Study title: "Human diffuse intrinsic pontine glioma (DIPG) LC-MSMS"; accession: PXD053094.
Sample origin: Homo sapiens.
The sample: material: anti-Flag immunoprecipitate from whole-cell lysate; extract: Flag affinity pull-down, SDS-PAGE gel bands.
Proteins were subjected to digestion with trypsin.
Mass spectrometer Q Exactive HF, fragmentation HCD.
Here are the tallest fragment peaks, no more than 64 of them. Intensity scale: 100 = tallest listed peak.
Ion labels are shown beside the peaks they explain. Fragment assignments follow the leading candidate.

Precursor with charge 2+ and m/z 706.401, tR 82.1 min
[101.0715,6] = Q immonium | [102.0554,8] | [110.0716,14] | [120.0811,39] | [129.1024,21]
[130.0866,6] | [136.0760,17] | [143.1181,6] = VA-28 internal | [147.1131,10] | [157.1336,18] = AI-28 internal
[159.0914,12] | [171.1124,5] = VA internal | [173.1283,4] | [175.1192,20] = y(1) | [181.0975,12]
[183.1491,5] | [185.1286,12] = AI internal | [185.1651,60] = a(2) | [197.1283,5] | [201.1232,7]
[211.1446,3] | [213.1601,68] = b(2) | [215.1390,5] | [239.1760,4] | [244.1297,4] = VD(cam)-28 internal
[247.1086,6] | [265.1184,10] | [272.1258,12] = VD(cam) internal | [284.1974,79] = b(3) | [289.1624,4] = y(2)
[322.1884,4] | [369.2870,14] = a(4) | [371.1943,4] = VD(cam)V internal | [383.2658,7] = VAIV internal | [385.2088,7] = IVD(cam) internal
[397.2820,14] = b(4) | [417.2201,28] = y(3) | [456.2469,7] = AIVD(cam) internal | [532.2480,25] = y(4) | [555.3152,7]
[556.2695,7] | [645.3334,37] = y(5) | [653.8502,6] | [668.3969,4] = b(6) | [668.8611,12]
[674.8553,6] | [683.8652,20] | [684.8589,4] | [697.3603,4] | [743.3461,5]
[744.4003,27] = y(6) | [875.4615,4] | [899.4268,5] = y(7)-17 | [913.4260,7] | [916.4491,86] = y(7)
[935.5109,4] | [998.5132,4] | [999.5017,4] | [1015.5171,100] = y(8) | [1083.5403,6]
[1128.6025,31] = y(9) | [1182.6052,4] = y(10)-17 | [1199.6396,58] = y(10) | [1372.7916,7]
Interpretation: LVAIVD(cam)VIDQNR (prob. 0.90)
PTMs: carbamidomethylation on D6
Bond coverage: 10 of 11
Taxon: Homo sapiens
Measured neutral mass: 1410.787 Da